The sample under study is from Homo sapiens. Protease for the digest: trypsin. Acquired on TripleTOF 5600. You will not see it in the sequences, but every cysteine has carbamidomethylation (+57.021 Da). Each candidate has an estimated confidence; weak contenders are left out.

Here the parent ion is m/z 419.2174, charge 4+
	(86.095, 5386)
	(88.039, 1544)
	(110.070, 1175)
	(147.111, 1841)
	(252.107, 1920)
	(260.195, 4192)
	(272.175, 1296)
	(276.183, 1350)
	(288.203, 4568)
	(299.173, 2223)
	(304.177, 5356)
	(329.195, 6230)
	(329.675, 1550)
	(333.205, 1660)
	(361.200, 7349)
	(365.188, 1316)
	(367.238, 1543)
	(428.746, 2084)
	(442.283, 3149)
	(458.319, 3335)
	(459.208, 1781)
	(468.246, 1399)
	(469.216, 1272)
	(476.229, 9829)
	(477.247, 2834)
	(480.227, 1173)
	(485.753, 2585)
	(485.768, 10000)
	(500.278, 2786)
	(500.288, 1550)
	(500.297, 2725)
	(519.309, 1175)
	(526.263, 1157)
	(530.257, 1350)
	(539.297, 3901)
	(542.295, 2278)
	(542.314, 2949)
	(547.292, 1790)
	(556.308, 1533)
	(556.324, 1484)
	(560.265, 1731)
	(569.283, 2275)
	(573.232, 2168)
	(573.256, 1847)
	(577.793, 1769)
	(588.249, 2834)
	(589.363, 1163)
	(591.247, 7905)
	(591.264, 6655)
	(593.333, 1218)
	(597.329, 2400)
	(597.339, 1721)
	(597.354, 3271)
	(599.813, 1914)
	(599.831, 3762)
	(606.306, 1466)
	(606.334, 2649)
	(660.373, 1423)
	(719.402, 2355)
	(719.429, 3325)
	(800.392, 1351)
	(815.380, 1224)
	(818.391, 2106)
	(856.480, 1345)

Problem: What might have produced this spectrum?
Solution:
1) RFGDDLNHISCVIK | 99%

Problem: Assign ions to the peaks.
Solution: 86.095: L/I immonium | 88.039: D immonium | 110.070: H immonium | 147.111: y1 | 260.195: y2 | 276.183: a2 | 304.177: b2 | 333.205: a3 | 361.200: b3 | 428.746: y7^2 | 469.216: b8-H2O^2 | 476.229: b4 | 477.247: y8-NH3^2 | 485.768: y8^2 | 542.295: y9^2 | 569.283: b10-H2O^2 | 573.232: b5-H2O | 591.247: b5 | 599.813: y10^2 | 606.334: y5 | 719.402: y6 | 818.391: b7 | 856.480: y7